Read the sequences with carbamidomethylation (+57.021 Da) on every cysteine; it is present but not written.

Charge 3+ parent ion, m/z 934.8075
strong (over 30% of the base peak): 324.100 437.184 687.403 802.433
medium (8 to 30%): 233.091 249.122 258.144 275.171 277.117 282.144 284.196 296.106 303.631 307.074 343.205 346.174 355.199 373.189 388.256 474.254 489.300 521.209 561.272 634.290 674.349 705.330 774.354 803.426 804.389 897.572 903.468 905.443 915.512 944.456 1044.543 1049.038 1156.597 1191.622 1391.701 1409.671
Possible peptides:
- YCLVAVPHGN(+0.98)DIASLFELDPTTLQK, likely
- YCLVAVPHGNDIASLFELDPTTLQK picked at isotope +1, long shot
The 1 Da shift has two readings: isotope or deamidation.
Source protein: Inositol 1,4,5-trisphosphate-gated calcium channel ITPR3 (ITPR3, Q14573)
Residues: 352-376
Taxon: Homo sapiens
Peak annotations, taking the likeliest candidate: 249.122 internal FE-CO; 258.144 y2-NH3; 275.171 y2; 277.117 internal FE; 284.196 internal LVA; 296.106 a2; 324.100 b2; 373.189 internal CLV; 388.256 y3; 437.184 b3; 489.300 y4; 687.403 y6; 802.433 y7; 803.426 b7; 903.468 y16++; 915.512 y8; 944.456 b17++; 1044.543 y9; 1049.038 y19++; 1191.622 y10

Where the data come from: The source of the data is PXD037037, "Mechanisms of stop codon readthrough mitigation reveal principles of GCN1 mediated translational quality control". Organisms in this study: Caenorhabditis elegans and Homo sapiens. Digestion was done with trypsin. MS/MS on Q Exactive HF, fragmentation by HCD.